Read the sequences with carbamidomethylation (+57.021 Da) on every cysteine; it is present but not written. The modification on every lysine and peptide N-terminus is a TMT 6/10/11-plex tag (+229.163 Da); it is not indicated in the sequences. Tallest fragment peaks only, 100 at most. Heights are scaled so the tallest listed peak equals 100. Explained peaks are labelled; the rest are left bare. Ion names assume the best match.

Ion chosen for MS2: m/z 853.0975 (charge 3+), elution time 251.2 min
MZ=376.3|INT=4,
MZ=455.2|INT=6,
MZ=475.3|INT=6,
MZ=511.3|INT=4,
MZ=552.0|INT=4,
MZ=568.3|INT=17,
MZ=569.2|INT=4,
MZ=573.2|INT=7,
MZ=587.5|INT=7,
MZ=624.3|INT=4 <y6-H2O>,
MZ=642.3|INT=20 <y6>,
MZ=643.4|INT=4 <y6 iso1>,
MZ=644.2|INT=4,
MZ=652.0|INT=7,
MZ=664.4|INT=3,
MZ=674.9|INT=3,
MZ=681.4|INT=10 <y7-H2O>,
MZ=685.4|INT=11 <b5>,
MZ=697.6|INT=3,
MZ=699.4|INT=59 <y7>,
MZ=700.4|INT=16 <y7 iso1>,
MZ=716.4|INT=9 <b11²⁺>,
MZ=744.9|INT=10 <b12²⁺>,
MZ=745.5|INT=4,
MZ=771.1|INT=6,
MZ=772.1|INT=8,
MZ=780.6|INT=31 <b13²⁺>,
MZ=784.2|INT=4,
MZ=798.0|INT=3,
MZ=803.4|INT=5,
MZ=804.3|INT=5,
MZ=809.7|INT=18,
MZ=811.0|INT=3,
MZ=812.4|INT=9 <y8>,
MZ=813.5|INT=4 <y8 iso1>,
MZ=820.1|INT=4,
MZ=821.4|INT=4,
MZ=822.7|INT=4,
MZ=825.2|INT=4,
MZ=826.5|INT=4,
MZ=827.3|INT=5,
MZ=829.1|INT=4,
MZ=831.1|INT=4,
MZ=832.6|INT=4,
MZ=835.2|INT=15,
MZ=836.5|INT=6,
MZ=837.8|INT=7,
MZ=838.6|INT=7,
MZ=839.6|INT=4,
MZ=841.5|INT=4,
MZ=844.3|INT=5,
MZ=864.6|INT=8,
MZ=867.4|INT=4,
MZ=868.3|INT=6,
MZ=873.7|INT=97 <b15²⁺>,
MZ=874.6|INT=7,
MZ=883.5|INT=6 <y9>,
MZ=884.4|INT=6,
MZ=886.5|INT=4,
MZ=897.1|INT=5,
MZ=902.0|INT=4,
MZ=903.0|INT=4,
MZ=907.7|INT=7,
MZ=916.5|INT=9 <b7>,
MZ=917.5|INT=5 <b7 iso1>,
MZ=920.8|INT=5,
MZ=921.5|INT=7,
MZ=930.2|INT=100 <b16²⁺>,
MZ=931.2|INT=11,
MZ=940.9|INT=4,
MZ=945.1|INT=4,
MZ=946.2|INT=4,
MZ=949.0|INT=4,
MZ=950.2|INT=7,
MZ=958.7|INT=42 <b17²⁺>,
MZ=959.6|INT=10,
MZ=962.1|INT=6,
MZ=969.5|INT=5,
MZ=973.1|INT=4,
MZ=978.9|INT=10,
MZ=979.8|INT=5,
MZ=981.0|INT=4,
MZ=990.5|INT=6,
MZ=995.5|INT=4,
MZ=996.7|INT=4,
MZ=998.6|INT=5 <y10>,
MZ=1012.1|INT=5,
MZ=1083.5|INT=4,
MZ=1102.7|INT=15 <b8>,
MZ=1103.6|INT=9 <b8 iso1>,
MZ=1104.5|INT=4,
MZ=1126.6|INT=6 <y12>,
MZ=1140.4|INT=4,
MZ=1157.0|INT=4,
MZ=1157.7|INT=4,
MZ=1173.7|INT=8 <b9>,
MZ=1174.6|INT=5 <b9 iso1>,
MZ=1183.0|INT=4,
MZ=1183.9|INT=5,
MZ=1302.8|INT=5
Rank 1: GATLICAWAEEGADALGPDGQLL
Reliability: 90%
PTMs: only the fixed ones; Theoretical neutral mass: 2556.2733 Da; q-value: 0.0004; Neutral mass: 2556.271 Da; Peptide ends: one end was not made by the enzyme; Order taken from the database: G1-I5, C6-A7, P18-L23

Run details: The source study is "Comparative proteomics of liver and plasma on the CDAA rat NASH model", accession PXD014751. Source organism: Rattus norvegicus. The protease here was trypsin. Fragmentation by CID; spectra measured on Orbitrap Fusion Lumos. MS2 resolution: low (0.5 m/z tolerance).